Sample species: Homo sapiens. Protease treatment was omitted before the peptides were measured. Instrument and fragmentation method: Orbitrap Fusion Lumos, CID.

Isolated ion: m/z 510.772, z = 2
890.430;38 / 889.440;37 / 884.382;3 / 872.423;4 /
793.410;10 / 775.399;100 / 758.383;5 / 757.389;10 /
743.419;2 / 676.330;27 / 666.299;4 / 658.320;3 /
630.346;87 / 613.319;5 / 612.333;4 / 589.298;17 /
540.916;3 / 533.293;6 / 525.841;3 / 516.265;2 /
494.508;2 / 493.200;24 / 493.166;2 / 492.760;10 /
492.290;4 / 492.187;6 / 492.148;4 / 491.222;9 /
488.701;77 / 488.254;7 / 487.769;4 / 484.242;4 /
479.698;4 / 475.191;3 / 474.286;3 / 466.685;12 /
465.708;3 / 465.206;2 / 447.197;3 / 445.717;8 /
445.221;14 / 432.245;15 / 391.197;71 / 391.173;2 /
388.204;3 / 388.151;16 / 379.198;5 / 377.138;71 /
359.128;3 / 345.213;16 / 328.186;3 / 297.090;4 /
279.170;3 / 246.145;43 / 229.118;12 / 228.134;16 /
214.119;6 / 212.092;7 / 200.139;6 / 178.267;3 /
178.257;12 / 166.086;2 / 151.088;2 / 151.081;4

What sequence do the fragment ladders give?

The precursor ion at m/z 510.772 carries charge 2+, so its neutral mass is 1019.529 Da.

Take water plus a proton (19.018) as the start and read the y series from the C-terminus:
y2 246.145: +227.127 = maybe A + R, or L/I + N, or Q + V; order not shown
y3 345.213: +99.068 = V
y4 432.245: +87.032 = S
y5 533.293: +101.048 = T
y6 630.346: +97.053 = P
y7 793.410: +163.064 = Y
The whole peptide (MH+) lies 227.13 above the last y ion, matching maybe A + R, or L/I + N, or Q + V; order not shown

b-ion ladder, read starting at the N-terminus, from a single proton (1.007):
b2 228.134: +227.127 = maybe A + R, or L/I + N, or Q + V; order not shown
b3 391.197: +163.063 = Y
b4 488.254: +97.057 = P
b5 589.298: +101.044 = T
b6 676.330: +87.032 = S
b7 775.399: +99.069 = V
b8 889.440: +114.041 = N
Subtract the last b ion from the whole peptide (MH+, less water): 113.09 = L/I

Putting the steps together: [227.127 Da]YPTSVNL. This is not a full sequence. Leu and Ile weigh the same, so both are written L.

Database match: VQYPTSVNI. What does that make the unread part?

227.127 Da is VQ, whose residues add up to 227.127.
Calculated mass 1019.529 Da; observed 1019.529 Da.

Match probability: 0.99
Marked peaks: a2 = 200.139, int VN = 214.119, b2 = 228.134, y2-NH3 = 229.118, y2 = 246.145, y3-NH3 = 328.186, y3 = 345.213, b3 = 391.197, y4 = 432.245, b4 = 488.254, y5-NH3 = 516.265, y5 = 533.293, b5 = 589.298, y6-H2O = 612.333, y6-NH3 = 613.319, y6 = 630.346, b6-H2O = 658.320, b6 = 676.330, b7-H2O = 757.389, b7 = 775.399, y7 = 793.410, b8-NH3 = 872.423, b8 = 889.440